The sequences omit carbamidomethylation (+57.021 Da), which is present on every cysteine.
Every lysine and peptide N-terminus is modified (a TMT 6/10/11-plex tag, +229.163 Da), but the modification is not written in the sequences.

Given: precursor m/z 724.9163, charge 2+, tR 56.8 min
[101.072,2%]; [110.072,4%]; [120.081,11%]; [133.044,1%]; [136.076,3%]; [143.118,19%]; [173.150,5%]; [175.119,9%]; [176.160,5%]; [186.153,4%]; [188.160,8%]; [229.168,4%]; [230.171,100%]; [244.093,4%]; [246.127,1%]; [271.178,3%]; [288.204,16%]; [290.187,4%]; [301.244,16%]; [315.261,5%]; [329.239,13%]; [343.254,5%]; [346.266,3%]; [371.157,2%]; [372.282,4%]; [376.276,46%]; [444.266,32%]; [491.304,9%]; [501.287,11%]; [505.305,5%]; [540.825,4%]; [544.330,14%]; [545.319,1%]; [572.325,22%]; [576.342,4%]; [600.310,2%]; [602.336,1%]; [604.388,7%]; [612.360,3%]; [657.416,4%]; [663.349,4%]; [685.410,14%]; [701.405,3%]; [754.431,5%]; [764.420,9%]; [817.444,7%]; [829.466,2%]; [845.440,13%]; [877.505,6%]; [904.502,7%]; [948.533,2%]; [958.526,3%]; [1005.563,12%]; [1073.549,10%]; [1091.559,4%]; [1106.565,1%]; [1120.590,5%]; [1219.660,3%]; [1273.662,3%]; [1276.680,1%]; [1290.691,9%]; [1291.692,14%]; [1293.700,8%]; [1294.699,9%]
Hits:
  VDGALCLDK, 99%
Modifications: only the fixed ones; Cleavages seen: 8 of 8; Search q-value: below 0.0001; Protein match: Hemopexin (Hpx, Q91X72); Observed mass: 1447.818 Da; Order taken from the database: none
Annotation:
[101.072,2%] unknown; [110.072,4%] unknown; [120.081,11%] unknown; [133.044,1%] C(cam) immonium; [136.076,3%] unknown; [143.118,19%] unknown; [173.150,5%] unknown; [175.119,9%] unknown; [176.160,5%] unknown; [186.153,4%] unknown; [188.160,8%] unknown; [229.168,4%] unknown; [230.171,100%] whole tag; [244.093,4%] int. DGA; [246.127,1%] unknown; [271.178,3%] unknown; [288.204,16%] unknown; [290.187,4%] unknown; [301.244,16%] a1; [315.261,5%] unknown; [329.239,13%] b1; [343.254,5%] unknown; [346.266,3%] unknown; [371.157,2%] unknown; [372.282,4%] unknown; [376.276,46%] y1; [444.266,32%] b2; [491.304,9%] y2; [501.287,11%] b3; [505.305,5%] unknown; [540.825,4%] unknown; [544.330,14%] a4; [545.319,1%] unknown; [572.325,22%] b4; [576.342,4%] unknown; [600.310,2%] unknown; [602.336,1%] unknown; [604.388,7%] y3; [612.360,3%] unknown; [657.416,4%] a5; [663.349,4%] unknown; [685.410,14%] b5; [701.405,3%] unknown; [754.431,5%] unknown; [764.420,9%] y4; [817.444,7%] a6; [829.466,2%] unknown; [845.440,13%] b6; [877.505,6%] y5; [904.502,7%] unknown; [948.533,2%] y6; [958.526,3%] b7; [1005.563,12%] y7; [1073.549,10%] b8; [1091.559,4%] unknown; [1106.565,1%] unknown; [1120.590,5%] y8; [1219.660,3%] unknown; [1273.662,3%] unknown; [1276.680,1%] unknown; [1290.691,9%] unknown; [1291.692,14%] unknown; [1293.700,8%] unknown; [1294.699,9%] unknown

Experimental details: The origin of the sample is Mus musculus. Conditions of this sample: material: skeletal muscle. Digestion enzyme: trypsin. Source instrument: Q Exactive HF.